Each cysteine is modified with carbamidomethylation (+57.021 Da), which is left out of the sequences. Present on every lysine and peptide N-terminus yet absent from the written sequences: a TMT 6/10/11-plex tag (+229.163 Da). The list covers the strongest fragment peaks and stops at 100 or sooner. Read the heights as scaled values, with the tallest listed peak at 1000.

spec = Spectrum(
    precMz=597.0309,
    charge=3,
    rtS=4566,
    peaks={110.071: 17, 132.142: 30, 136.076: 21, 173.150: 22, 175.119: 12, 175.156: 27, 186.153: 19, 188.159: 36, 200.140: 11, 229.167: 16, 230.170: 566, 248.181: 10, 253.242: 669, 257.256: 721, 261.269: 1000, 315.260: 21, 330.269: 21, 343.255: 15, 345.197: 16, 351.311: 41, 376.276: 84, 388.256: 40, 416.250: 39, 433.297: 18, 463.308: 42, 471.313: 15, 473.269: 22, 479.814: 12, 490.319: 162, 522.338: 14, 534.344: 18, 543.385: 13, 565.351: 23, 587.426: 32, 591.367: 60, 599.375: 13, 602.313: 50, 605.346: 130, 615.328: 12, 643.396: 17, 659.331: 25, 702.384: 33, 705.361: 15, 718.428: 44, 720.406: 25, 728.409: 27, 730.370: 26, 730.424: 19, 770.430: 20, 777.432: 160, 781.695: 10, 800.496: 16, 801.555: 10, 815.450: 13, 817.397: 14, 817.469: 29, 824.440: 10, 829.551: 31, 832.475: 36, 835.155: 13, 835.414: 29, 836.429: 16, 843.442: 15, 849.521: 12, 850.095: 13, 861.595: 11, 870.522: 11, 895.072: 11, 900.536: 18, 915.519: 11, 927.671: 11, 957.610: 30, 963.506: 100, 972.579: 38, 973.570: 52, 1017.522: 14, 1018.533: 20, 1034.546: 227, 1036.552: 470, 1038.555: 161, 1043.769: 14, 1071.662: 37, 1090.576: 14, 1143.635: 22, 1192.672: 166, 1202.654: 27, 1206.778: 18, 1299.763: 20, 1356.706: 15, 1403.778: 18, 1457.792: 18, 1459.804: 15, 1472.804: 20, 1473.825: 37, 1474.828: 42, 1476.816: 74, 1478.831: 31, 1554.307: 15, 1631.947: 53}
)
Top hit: KLEQNIDGGK
Match probability: 90%
PTMs: only the fixed ones; Formula: C70[13C]12H140N17[15N]3O23; Theoretical neutral mass: 1788.0714 Da; Precursor mass error: -0.3 ppm; Cleavages seen: 8 of 9; Protein match: Epidermal growth factor receptor substrate 15-like 1 (MGAL_10B062207, A0A8B6GDC4); Location: 116-125; Species: Mytilus galloprovincialis; Measured neutral mass: 1788.071 Da
Annotated peaks: tag ion (230.17), y1 (376.28), y2 (433.30), y3 (490.32), b1 (587.43), y4 (605.35), y5 (718.43), a3 (801.56), y6-NH3 (815.45), b3 (829.55), y6 (832.48), b4 (957.61), b5 (1071.66), y9 (1202.65), b7 (1299.76)
Probable co-eluting peptide: WGEGASK, 2+, precursor 596.84. Ions: y2 (463.31), b2 (473.27), y3 (534.34), y4 (591.37), b3 (602.31), b4 (659.33), y5 (720.41), b5 (730.37), y6 (777.43), b6 (817.40)

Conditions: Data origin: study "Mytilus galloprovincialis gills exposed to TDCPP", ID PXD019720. Sample species: Mytilus galloprovincialis. The sample: run type: fraction series; material: gills; mixed conditions: control, solvent control (acetone) and TDCPP 10 µg/L at 7 and 28 days; extract: high pH reversed-phase peptide fraction; fraction: fraction 5. The digest was prepared with trypsin. Source instrument: LTQ Orbitrap Elite.